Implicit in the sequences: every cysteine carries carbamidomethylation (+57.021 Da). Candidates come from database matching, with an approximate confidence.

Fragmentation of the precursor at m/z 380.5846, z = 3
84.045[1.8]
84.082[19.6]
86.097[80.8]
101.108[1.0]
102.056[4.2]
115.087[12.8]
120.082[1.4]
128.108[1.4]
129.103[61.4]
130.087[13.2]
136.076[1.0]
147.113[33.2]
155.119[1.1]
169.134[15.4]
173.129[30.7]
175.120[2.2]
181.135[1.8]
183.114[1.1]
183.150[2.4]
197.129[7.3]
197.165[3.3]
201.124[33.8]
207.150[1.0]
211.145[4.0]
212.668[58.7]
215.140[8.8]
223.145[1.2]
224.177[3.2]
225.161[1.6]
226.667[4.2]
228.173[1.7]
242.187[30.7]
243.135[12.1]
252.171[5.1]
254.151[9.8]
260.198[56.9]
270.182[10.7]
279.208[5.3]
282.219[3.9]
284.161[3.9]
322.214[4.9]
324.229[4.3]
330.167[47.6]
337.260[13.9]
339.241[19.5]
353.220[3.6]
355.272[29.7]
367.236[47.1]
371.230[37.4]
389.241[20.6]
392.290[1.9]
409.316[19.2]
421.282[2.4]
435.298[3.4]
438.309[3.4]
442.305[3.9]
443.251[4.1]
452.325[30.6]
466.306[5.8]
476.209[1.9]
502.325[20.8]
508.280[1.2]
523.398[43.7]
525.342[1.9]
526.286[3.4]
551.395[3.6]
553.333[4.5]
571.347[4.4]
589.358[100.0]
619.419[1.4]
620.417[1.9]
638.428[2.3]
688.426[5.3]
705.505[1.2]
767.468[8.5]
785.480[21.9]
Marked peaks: 147.11 y1+, 260.20 y2+, 389.24 y3+, 502.33 y4+, 589.36 y5+, 688.43 y6+, 785.48 y7+, 242.19 b2+, 355.27 b3+, 452.33 b4+, 226.67 b4++, 551.40 b5+, 638.43 b6+, 129.10 y1-H2O+, 130.09 y1-NH3+, 371.23 y3-H2O+, 571.35 y5-H2O+, 767.47 y7-H2O+, 224.18 b2-H2O+, 225.16 b2-NH3+, 337.26 b3-H2O+, 169.13 b3-H2O++, 435.30 b4-NH3+, 620.42 b6-H2O+, 523.40 a5+, 173.13 internal-SL-CO, 183.11 internal-SL-H2O, 183.15 internal-IP-CO, 197.13 internal-PV, 201.12 internal-SL, 211.15 internal-IP, 215.14 internal-LE-CO, 243.14 internal-LE, 284.16 internal-PVS, 330.17 internal-SLE, 339.24 internal-KIP, 438.31 internal-KIPV, 443.25 internal-SLEI, 526.29 internal-PVSLE, 84.05 imm(E-H2O), 84.08 imm(K-NH3), 86.10 imm(L/I), 101.11 imm(K), 102.06 imm(E)
Suggested sequence: LKIPVSLEIK
Probability correct: 99%
Alternatives: none found
Chemical formula: C54H98N12O14 | Calculated monoisotopic mass: 1138.7325 Da | Error: -0.5 ppm | Protein match: DUF3800 domain-containing protein (HWQ14_16310, A0A7H8UGT1) | Taxon: Enterobacter cloacae | Order not shown by the fragments: L1-K2

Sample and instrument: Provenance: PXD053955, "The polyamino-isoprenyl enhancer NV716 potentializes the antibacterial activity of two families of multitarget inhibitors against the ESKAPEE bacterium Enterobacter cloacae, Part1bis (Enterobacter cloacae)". Material from Enterobacter cloacae was analysed. Recorded for this sample: strain: ATCC 23355; material: cell lysate; extract: streptavidin enrichment of click-labelled proteins. Digestion: trypsin. Data acquired on Q Exactive Plus. Multiply charged fragments may be listed at their singly charged m/z, since the data were charge-deconvoluted.